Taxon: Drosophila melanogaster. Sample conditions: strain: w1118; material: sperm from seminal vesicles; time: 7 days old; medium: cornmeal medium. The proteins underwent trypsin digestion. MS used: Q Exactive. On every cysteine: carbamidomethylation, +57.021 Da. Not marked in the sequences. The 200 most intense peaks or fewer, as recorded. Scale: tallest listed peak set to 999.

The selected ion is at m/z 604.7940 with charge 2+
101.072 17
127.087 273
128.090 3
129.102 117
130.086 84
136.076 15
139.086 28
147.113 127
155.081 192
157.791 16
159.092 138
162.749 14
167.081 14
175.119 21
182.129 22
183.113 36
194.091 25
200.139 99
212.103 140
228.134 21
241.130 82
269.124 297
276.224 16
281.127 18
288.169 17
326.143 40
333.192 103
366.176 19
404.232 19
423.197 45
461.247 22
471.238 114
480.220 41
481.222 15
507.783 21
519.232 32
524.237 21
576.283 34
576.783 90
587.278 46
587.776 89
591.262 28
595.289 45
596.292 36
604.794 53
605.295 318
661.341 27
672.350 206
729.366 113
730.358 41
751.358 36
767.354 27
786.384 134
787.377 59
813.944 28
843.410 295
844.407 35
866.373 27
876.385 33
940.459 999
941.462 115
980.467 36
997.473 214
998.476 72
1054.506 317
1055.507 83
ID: GPGGPGGGPGGGAWK
Match confidence: 99%
Next best: n/a
Modified residues: none | Elemental formula: C53H77N17O16 | Error: +0.0 ppm | Matched intensity: 76% | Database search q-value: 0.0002 | Species: Drosophila melanogaster | Precursor neutral mass: 1207.573 Da | Residues whose order the peaks leave open: P9-G11
Peak labels:
  127.09 a2
  128.09 a2 13C
  129.10 y1-H2O
  130.09 y1-NH3
  147.11 y1
  155.08 b2
  159.09 W immonium
  194.09 b3-H2O
  212.10 b3
  241.13 a4
  269.12 b4
  333.19 y2
  366.18 b5
  404.23 y3
  423.20 b6
  461.25 y4
  480.22 b7
  481.22 b7 13C
  519.23 b8-H2O
  576.28 y14++
  604.79 parent++
  672.35 y7
  729.37 y8
  786.38 y9
  843.41 y10
  844.41 y10 13C
  876.39 b13
  940.46 y11
  941.46 y11 13C
  980.47 y12-NH3
  997.47 y12
  998.48 y12 13C
  1054.51 y13
  1055.51 y13 13C